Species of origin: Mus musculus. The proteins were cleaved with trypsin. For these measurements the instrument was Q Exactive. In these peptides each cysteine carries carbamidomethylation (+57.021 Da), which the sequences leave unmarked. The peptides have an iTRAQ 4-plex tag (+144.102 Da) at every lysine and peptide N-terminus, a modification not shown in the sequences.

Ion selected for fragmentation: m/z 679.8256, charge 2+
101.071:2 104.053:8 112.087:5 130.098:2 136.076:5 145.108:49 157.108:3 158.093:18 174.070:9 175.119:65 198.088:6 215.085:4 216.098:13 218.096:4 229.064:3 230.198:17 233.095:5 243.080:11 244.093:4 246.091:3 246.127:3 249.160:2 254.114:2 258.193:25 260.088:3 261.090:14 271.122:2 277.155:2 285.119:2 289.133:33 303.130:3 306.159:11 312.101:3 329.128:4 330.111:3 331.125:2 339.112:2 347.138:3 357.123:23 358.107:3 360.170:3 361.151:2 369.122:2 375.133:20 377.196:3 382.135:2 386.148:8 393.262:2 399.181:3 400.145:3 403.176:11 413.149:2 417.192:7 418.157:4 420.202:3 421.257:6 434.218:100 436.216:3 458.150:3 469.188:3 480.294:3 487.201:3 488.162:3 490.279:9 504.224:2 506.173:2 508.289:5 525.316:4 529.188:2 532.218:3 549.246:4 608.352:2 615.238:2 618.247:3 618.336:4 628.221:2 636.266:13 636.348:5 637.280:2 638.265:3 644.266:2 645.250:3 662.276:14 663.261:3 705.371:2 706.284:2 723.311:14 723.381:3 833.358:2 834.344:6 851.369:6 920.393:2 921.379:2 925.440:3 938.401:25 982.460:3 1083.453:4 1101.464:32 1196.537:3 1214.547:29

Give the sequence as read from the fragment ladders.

Taking the precursor at m/z 679.8256 with its charge of 2+, we get a neutral mass of 1357.637 Da.

y series, read from the C-terminus, beginning at water plus a proton (19.018):
y1 175.119: +156.101 = R
y2 306.159: +131.040 = M
y3 377.196: +71.037 = A
y4 434.218: +57.022 = G
y5 549.246: +115.028 = D
y7 723.311: +174.065 = possibly S + S
y8 851.369: +128.058 = Q
y9 938.401: +87.032 = S
y10 1101.464: +163.063 = Y
Step from the last y ion to MH+: 257.18 = L/I with the terminal +144.10

For the b series, read from the N-terminus and start from a proton (1.007):
b1 258.193: +257.186 = L/I with the terminal +144.10
b2 421.257: +163.064 = Y
b3 508.289: +87.032 = S
b4 636.348: +128.059 = Q
b5 723.381: +87.033 = S
b7 925.440: +202.059 = possibly A + M, or D + S (order not shown)
b8 982.460: +57.020 = G
Difference between MH+ less water and the last b ion: 358.17 = an unresolved gap

Across the two ladders, b 723.381 to the complement of y 549.246: 87.02 = S

Peptide match LYSQSSDGAMR; calc. mass 1357.642 Da. Note that the steps do not separate L from I.

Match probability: 0.99
What each peak is:
| m/z | ion |
|---|---|
| 101.071 | Imm-Q |
| 104.053 | Imm-M |
| 112.087 | Imm-R-NH3 |
| 136.076 | Imm-Y |
| 145.108 | whole tag |
| 157.108 | y1-H2O |
| 158.093 | y1-NH3 |
| 175.119 | y1 |
| 198.088 | internal SQ-H2O |
| 216.098 | internal SQ |
| 230.198 | a1 |
| 244.093 | internal DGA |
| 258.193 | b1 |
| 260.088 | internal SDG |
| 285.119 | internal SQS-H2O |
| 289.133 | y2-NH3 |
| 303.130 | internal SQS |
| 306.159 | y2 |
| 331.125 | internal SDGA |
| 360.170 | y3-NH3 |
| 375.133 | internal DGAM |
| 377.196 | y3 |
| 393.262 | a2 |
| 417.192 | y4-NH3 |
| 418.157 | internal QSSD |
| 421.257 | b2 |
| 434.218 | y4 |
| 480.294 | a3 |
| 490.279 | b3-H2O |
| 508.289 | b3 |
| 532.218 | y5-NH3 |
| 549.246 | y5 |
| 608.352 | a4 |
| 618.336 | b4-H2O |
| 636.348 | b4 |
| 705.371 | b5-H2O |
| 706.284 | y7-NH3 |
| 723.311 | y7 |
| 723.381 | b5 |
| 833.358 | y8-H2O |
| 834.344 | y8-NH3 |
| 851.369 | y8 |
| 920.393 | y9-H2O |
| 921.379 | y9-NH3 |
| 925.440 | b7 |
| 938.401 | y9 |
| 982.460 | b8 |
| 1083.453 | y10-H2O |
| 1101.464 | y10 |